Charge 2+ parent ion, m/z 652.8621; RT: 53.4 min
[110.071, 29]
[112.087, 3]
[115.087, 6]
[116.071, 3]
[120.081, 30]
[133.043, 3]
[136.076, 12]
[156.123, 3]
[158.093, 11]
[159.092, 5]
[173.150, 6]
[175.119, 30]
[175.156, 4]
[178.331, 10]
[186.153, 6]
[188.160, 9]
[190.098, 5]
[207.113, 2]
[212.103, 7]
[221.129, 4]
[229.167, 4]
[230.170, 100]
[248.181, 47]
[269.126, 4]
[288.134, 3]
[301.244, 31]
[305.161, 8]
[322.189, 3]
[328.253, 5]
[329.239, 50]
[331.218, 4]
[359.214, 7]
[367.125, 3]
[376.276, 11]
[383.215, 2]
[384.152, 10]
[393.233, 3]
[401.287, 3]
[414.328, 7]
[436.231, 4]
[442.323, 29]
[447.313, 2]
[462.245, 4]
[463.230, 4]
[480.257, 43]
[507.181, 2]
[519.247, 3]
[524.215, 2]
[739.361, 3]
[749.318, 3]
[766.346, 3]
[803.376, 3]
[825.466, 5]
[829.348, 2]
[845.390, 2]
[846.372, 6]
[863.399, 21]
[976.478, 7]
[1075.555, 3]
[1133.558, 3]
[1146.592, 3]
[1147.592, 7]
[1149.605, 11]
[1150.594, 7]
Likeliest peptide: (+229.16)-VIPNGDGTFR (prob. 99%)
Calculated monoisotopic mass: 1303.7087 Da | Share of listed intensity explained: 62% | Species: Homo sapiens
Annotated peaks: 230.170 -> intact tag, 329.239 -> b1, 480.257 -> y4, 301.244 -> a1, 175.119 -> y1, 120.081 -> imm F, 442.323 -> b2, 863.399 -> y8, 158.093 -> y1-NH3, 384.152 -> int(PNGD), 305.161 -> y2-NH3, 976.478 -> y9, 414.328 -> a2, 212.103 -> int(PN), 846.372 -> y8-NH3, 825.466 -> b6, 269.126 -> int(PNG), 462.245 -> y4-H2O, 463.230 -> y4-NH3, 749.318 -> y7-NH3, 112.087 -> imm R-NH3, 766.346 -> y7, 322.189 -> y2, 845.390 -> y8-H2O

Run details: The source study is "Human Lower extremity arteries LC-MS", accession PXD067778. The sample was prepared from Homo sapiens. Experimental condition: material: lower extremity artery. The proteins were cleaved with trypsin. Fragmentation was carried out by HCD, with TripleTOF 5600 as the instrument.